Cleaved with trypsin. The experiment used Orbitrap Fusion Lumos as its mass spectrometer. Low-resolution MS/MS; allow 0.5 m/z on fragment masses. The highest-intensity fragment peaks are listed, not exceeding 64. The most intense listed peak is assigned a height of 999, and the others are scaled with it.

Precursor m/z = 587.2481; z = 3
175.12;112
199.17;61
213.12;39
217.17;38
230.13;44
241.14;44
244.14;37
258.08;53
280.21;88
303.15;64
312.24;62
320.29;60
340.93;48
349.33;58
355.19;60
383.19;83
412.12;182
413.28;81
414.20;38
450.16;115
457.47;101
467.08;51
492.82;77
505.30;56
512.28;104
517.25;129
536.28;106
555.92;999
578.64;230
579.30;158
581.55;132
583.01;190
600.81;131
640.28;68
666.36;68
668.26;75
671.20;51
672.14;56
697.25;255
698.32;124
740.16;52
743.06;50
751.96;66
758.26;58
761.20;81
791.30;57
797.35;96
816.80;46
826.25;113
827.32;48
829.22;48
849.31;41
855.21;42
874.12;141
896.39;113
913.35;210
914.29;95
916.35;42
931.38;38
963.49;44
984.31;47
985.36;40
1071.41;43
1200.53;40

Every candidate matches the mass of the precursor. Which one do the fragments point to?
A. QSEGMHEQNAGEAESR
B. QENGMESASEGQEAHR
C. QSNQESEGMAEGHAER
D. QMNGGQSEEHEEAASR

The peptide is QENGMESASEGQEAHR (B).

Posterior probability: 0.99
Peak annotations:
y1 175.12
y2 312.24
y3 383.19
y4 512.28
y5 640.28
y6 697.25
y6²⁺ 349.33
y7 826.25
y8 913.35
y8²⁺ 457.47
y9 984.31
y9²⁺ 492.82
y10 1071.41
y10²⁺ 536.28
y11 1200.53
y11²⁺ 600.81
y12²⁺ 666.36
y14²⁺ 751.96
b2 258.08
y8-NH3 896.39
b2-NH3 241.14
b3-NH3 355.19
b4-NH3 412.12
b6-H2O 671.20
b6-NH3 672.14
b7-H2O 758.26
b9-H2O 916.35
a2 230.13
parent-H2O³⁺ 581.55
y6 M+1 698.32
y7 M+1 827.32
y8 M+1 914.29